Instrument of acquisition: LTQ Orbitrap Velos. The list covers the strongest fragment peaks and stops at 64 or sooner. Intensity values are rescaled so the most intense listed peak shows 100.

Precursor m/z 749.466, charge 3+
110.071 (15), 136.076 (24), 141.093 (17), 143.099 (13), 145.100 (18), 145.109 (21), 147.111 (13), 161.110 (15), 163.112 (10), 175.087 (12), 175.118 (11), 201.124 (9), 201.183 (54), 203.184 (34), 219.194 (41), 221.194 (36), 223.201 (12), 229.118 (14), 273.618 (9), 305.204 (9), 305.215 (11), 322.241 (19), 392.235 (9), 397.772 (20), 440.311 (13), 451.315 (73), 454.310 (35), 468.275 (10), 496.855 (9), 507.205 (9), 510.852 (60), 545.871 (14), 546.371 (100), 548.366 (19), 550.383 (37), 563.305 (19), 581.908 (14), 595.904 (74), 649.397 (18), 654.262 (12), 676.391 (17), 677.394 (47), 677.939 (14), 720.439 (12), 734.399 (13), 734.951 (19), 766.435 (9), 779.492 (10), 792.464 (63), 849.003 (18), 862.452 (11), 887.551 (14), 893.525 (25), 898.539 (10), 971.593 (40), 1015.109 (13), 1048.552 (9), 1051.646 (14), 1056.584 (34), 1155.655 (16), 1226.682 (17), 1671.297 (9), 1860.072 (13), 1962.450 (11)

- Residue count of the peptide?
  12 residues long.

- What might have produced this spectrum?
  1. [iTRAQ8plex]-K[iTRAQ8plex]GLIAVYDDLVK[iTRAQ8plex], 99%

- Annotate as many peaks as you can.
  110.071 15 unassigned
136.076 24 imm. Y
141.093 17 unassigned
143.099 13 unassigned
145.100 18 unassigned
145.109 21 unassigned
147.111 13 unassigned
161.110 15 unassigned
163.112 10 unassigned
175.087 12 unassigned
175.118 11 unassigned
201.124 9 DL-28 internal
201.183 54 unassigned
203.184 34 unassigned
219.194 41 unassigned
221.194 36 unassigned
223.201 12 unassigned
229.118 14 DL internal
273.618 9 unassigned
305.204 9 unassigned
305.215 11 tag ion
322.241 19 unassigned
392.235 9 unassigned
397.772 20 b2^2
440.311 13 unassigned
451.315 73 y1
454.310 35 b3^2
468.275 10 unassigned
496.855 9 unassigned
507.205 9 YDDL internal
510.852 60 b4^2
545.871 14 unassigned
546.371 100 b5^2
548.366 19 unassigned
550.383 37 y2
563.305 19 unassigned
581.908 14 unassigned
595.904 74 b6^2
649.397 18 unassigned
654.262 12 unassigned
676.391 17 unassigned
677.394 47 unassigned
677.939 14 unassigned
720.439 12 unassigned
734.399 13 unassigned
734.951 19 b8^2
766.435 9 unassigned
779.492 10 unassigned
792.464 63 b9^2
849.003 18 b10^2
862.452 11 unassigned
887.551 14 unassigned
893.525 25 y5
898.539 10 b11^2
971.593 40 unassigned
1015.109 13 unassigned
1048.552 9 unassigned
1051.646 14 unassigned
1056.584 34 y6
1155.655 16 y7
1226.682 17 y8
1671.297 9 unassigned
1860.072 13 unassigned
1962.450 11 unassigned